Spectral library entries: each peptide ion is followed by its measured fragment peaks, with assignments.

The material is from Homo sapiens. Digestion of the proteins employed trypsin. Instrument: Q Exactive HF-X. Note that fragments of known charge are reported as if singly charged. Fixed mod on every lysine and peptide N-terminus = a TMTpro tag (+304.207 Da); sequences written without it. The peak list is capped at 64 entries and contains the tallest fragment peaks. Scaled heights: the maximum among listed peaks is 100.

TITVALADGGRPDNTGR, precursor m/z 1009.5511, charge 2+
138.06; 3
154.16; 4
175.12; 5 <y1>
230.17; 9
232.18; 3
233.18; 3
293.19; 3
305.21; 8 <whole tag>
323.22; 6
376.29; 3
388.29; 3
404.28; 13
406.26; 7 <b1>
430.20; 3 <y4-NH3>
447.23; 21 <y4>
451.32; 31
483.23; 3 <internal RPDN>
501.34; 6 <b2-H2O>
505.33; 10
519.35; 5 <b2>
550.39; 3
564.40; 15
576.40; 3
586.39; 4
604.40; 18
606.39; 6
614.42; 6
620.39; 8 <b3>
659.31; 8 <y6>
663.47; 10
701.45; 3 <b4-H2O>
713.49; 5
717.48; 17
719.46; 6 <b4>
764.52; 11
773.35; 10
780.51; 3
790.50; 8 <b5>
863.59; 3
869.42; 4
887.43; 3
903.58; 4 <b6>
911.45; 4 <y9-H2O>
912.43; 8 <y9-NH3>
929.46; 26 <y9>
974.62; 3 <b7>
987.54; 5
991.66; 8
992.64; 2
1089.65; 17 <b8>
1571.87; 14 <b13>
1700.85; 4
1706.87; 4
1800.93; 5
1821.92; 2
1839.93; 7
1843.96; 8
1856.96; 3
1862.00; 13
1957.06; 14
1975.07; 6
1982.07; 5
2000.08; 43
2018.09; 100 <prec>
Est. probability: 99%

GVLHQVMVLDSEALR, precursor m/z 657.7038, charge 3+
110.07; 100 <immonium H>
112.09; 2 <immonium R-NH3>
120.08; 15
136.08; 4
155.09; 3
158.09; 5 <y1-NH3>
175.12; 23 <y1>
183.11; 3
200.14; 5 <internal QV-CO>
227.10; 3
228.13; 5 <internal QV>
230.17; 8
231.12; 4 <internal VM>
233.18; 3
251.15; 3 <internal LH>
266.12; 8 <internal HQ>
271.18; 4 <y2-NH3>
288.12; 3 <internal SEA>
288.20; 2 <y2>
300.45; 5
305.21; 8 <whole tag>
323.22; 25
326.22; 3
342.23; 3
359.24; 6 <y3>
362.24; 6 <b1>
388.29; 4
404.28; 6
406.26; 6
418.30; 3
419.76; 2
433.31; 7 <a2>
447.28; 4
451.32; 17
455.79; 4
461.28; 3 <b6-NH3 2+>
461.30; 28 <b2>
475.32; 5
546.39; 5 <a3>
548.37; 5
574.39; 69 <b3>
575.31; 32 <y5>
590.35; 2
623.37; 7
648.93; 3
683.45; 5 <a4>
690.34; 8 <y6>
711.45; 45 <b4>
728.47; 29
770.44; 7
801.44; 5
803.43; 20 <y7>
839.51; 49 <b5>
859.53; 3
902.49; 21 <y8>
920.51; 3
938.57; 18 <b6>
1030.44; 3
1033.54; 38 <y9>
1069.61; 6 <b7>
1132.60; 31 <y10>
1243.64; 8 <y11-NH3>
1260.66; 12 <y11>
1362.69; 5
Est. probability: 99%

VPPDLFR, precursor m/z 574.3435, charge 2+
110.07; 10
112.09; 2 <immonium R-NH3>
120.08; 10 <immonium F>
158.09; 3 <y1-NH3>
175.12; 21 <y1>
190.10; 2
199.11; 3
227.10; 3
230.17; 6
233.17; 2
233.18; 2
288.20; 2
300.71; 2
305.16; 4 <y2-NH3>
305.21; 13 <whole tag>
310.14; 7 <internal PPD>
322.19; 2 <y2>
323.22; 12
376.29; 13 <a1>
378.27; 3
388.29; 3
390.30; 4
395.23; 2
404.28; 41 <b1>
418.30; 15
423.22; 5 <internal PPDL>
435.27; 46 <y3>
451.32; 11
517.37; 15
542.30; 3
550.30; 2 <y4>
570.29; 4 <internal PPDLF>
587.32; 3
588.30; 2
588.38; 9
600.40; 13
618.42; 18
684.37; 8
699.47; 2
713.42; 15 <b4>
717.48; 4
727.38; 11 <y6-NH3>
744.40; 36 <y6>
800.46; 5
826.50; 4 <b5>
843.47; 2
918.52; 3
969.52; 6
974.53; 2
975.54; 4
985.55; 5
986.55; 21
987.54; 41
990.56; 14
991.56; 14
992.56; 40
1017.55; 8
1105.66; 2
1147.68; 100 <prec>
1252.72; 3
1352.79; 2
1417.74; 4
1422.76; 6
1578.88; 11
Est. probability: 95%

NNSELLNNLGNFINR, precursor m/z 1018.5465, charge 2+
112.09; 4 <immonium R-NH3>
120.08; 5 <immonium F>
158.09; 4 <y1-NH3>
175.12; 21 <y1>
230.17; 18
233.18; 5
272.14; 6 <y2-NH3>
276.22; 6
289.16; 5 <y2>
300.44; 4
305.21; 15 <whole tag>
323.22; 4
376.29; 8
402.12; 6
402.25; 4 <y3>
404.28; 11
418.30; 8
419.26; 11 <b1>
451.32; 11
491.32; 4
533.30; 7 <b2>
549.31; 6 <y4>
602.32; 4 <b3-H2O>
604.40; 4
620.33; 6 <b3>
646.33; 4 <y5-NH3>
699.24; 6
720.38; 18 <y6>
733.44; 8
749.38; 22 <b4>
820.48; 8
833.46; 15 <y7>
862.46; 21 <b5>
901.53; 4
919.54; 5
930.48; 5 <y8-NH3>
947.50; 10 <y8>
975.54; 11 <b6>
1044.52; 6 <y9-NH3>
1048.59; 8
1061.55; 14 <y9>
1089.59; 7 <b7>
1105.61; 7
1174.63; 15 <y10>
1176.68; 6
1203.63; 4 <b8>
1204.68; 4
1287.72; 20 <y11>
1316.72; 6 <b9>
1416.76; 7 <y12>
1503.79; 10 <y13>
1600.81; 5 <y14-NH3>
1617.84; 9 <y14>
1714.85; 5
1806.93; 6
1839.90; 5
1844.92; 8
1857.93; 24
1862.94; 33
1874.95; 73
1879.97; 100
2001.04; 4
2019.06; 20
2036.09; 68 <prec>
Est. probability: 99%